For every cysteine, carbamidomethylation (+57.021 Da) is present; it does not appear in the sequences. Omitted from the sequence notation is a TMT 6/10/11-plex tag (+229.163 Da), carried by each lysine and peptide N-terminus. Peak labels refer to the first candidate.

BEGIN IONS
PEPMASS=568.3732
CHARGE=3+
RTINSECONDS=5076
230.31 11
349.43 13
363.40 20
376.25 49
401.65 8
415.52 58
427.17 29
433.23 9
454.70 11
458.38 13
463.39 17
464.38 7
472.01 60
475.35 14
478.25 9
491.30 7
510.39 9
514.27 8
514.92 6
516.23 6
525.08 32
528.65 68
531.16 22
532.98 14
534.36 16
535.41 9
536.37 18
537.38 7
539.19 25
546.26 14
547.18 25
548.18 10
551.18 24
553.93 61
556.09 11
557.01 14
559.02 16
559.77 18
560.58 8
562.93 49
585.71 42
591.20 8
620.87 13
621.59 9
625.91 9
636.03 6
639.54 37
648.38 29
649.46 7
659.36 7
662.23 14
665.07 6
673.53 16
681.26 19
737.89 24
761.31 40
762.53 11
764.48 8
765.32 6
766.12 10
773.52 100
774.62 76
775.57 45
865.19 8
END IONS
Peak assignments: {"376.25": "y1", "415.52": "b3 2+", "463.39": "y2", "464.38": "y2 isotope", "472.01": "b4 2+", "516.23": "y3-H2O", "528.65": "b5 2+", "534.36": "y3", "585.71": "b6 2+", "620.87": "b7 2+", "648.38": "y4", "649.46": "y4 isotope", "681.26": "y8 2+", "761.31": "y5"}
Rank 1: IKEIINASK
Estimated confidence: secure, 99%
Lower-ranked matches: -
Modifications: only the fixed ones
Molecular formula: C69[13C]12H142N15[15N]3O20
Calculated mass: 1702.0961 Da
Precursor error: +1.0 ppm
Bond coverage: 7 of 8
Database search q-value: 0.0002
From protein: DNA-directed RNA polymerase III subunit RPC1 (POLR3A, O14802)
Species: Homo sapiens
Order taken from the database: K2-E3

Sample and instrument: Species of origin: Homo sapiens. Sample conditions: run type: fraction series; material: hiPSC-derived pancreatic endocrine cells and adult pancreatic islets (mixed in TMT pool); extract: basic pH reversed-phase peptide fraction. Digested with trypsin. The measurements used Orbitrap Fusion as the mass spectrometer and CID for fragmentation. Fragments were measured at unit resolution, so match them within 0.5 m/z.